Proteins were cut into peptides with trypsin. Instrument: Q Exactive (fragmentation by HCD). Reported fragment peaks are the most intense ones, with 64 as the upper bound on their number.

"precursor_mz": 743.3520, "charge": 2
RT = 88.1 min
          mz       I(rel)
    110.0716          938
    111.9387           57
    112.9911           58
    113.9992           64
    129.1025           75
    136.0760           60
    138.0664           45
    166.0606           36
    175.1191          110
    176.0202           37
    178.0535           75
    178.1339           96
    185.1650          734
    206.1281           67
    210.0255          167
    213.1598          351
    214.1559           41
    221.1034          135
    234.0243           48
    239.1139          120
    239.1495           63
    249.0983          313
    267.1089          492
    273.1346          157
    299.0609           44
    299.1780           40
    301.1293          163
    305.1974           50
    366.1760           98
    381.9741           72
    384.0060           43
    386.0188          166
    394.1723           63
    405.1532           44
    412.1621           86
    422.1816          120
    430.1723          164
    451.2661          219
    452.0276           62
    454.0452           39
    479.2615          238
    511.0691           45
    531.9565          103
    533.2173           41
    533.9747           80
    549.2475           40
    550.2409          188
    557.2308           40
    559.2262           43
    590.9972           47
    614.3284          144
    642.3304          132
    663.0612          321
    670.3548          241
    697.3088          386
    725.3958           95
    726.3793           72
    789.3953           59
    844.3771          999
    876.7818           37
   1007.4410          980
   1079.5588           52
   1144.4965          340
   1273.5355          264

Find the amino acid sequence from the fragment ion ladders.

At charge 2+, a precursor m/z of 743.3520 gives a neutral mass of 1484.689 Da.

y-ion ladder, read starting at the C-terminus, from H2O plus a proton (19.018):
y1 175.1191: +156.1013 = R
y3 422.1816: +247.0625 = possibly C(+57.02) + S
y4 550.2409: +128.0593 = Q
y5 697.3088: +147.0679 = F
y6 844.3771: +147.0683 = F
y7 1007.4410: +163.0639 = Y
y8 1144.4965: +137.0555 = H
y9 1273.5355: +129.0390 = E
Whole peptide (MH+) minus the last y ion: 212.16 = possibly L/I + V

Start at 1.007 (a proton) and follow the b series from the N-terminus:
b2 213.1598: +212.1525 = possibly L/I + V
b4 479.2615: +266.1017 = possibly E + H
b5 642.3304: +163.0689 = Y
b6 789.3953: +147.0649 = F

From these steps alone: (212.1525 Da)EHYFFQ(247.0625 Da)R.

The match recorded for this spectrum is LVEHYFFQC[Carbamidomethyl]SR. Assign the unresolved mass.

LV weighs 212.152, for the gap of 212.1525.
C[Carbamidomethyl]S weighs 247.063, for the gap of 247.0625.
Total: 1484.687 Da calculated, 1484.689 Da from the precursor.

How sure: confident, 99%
Assigned peaks: 175.12 y1, 422.18 y3, 550.24 y4, 697.31 y5, 844.38 y6, 1007.44 y7, 1144.50 y8, 1273.54 y9, 213.16 b2, 479.26 b4, 642.33 b5, 789.40 b6, 405.15 y3-NH3, 533.22 y4-NH3, 185.17 a2, 451.27 a4, 614.33 a5, 239.11 internal-EH-CO, 249.10 internal-EH-H2O, 267.11 internal-EH, 273.13 internal-HY-CO, 301.13 internal-HY, 366.18 internal-VEH, 412.16 internal-EHY-H2O, 430.17 internal-EHY, 110.07 imm H, 136.08 imm Y